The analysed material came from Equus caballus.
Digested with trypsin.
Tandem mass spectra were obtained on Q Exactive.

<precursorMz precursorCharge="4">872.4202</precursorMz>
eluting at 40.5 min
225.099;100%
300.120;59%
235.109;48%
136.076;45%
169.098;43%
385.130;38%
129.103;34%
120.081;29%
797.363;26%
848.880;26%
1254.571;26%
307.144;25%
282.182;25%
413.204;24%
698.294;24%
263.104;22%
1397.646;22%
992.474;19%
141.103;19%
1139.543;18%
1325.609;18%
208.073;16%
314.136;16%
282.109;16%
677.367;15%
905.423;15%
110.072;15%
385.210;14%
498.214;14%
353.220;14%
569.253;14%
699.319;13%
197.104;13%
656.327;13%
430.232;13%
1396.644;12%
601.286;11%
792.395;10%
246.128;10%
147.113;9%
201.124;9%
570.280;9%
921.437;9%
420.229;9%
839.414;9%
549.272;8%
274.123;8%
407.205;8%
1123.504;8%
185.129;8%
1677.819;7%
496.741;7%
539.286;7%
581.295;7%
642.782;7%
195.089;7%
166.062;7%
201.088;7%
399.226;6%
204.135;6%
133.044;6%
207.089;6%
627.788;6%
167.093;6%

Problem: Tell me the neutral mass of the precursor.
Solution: 3485.652 Da, i.e. (m/z − 1.00728) × 4.

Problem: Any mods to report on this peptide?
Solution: Yes, it carries carbamidomethylation on C3 and carbamidomethylation on C30.

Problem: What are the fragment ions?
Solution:
147.113 y1 +K
307.144 y2 +C(+57.02)
420.229 y3 +I
549.272 y4 +E
677.367 y5 +K
792.395 y6 +D
921.437 y7 +E
992.474 y8 +A
496.741 y8++
1139.543 y9 +F
570.280 y9++
1254.571 y10 +D
627.788 y10++
1325.609 y11 +A
1396.644 y12 +A
1677.819 y15 +PAL
839.414 y15++
225.099 b2 +SH
385.130 b3 +C(+57.02)
498.214 b4 +I
569.253 b5 +A
698.294 b6 +E
797.363 b7 +V
642.782 b11++
1397.646 b12 +L
699.319 b12++
848.880 b15++ +PSD
905.423 b16++ +L
129.103 y1-H2O
207.089 b2-H2O
197.104 a2
141.103 internal PA-CO
169.098 internal PA
185.129 internal IA
201.088 internal AE
235.109 internal DF-CO
246.128 internal C(+57.02)I-CO
263.104 internal DF
274.123 internal C(+57.02)I
282.109 internal PSD-H2O
282.182 internal LPA
300.120 internal PSD
353.220 internal PALA
413.204 internal DLPS
539.286 internal PALAAD
581.295 internal PSDLPA
110.072 imm H
120.081 imm F
133.044 imm C(cam)

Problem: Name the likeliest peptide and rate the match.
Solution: SHC(+57.02)IAEVKEDDLPSDLPALAADFAEDKEIC(+57.02)K
P(correct): 0.99
Runners-up: none

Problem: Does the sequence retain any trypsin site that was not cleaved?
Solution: 2 altogether: after K8 and K27.

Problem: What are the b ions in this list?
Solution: b2, b3, b4, b5, b6, b7, b11, b12, b15 and b16.

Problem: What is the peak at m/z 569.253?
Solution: m/z 569.253 is identified as b5, representing the first 5 residues (SHCIA), charge 1+.

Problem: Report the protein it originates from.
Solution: Albumin (ALB, P35747), residues 310 to 340.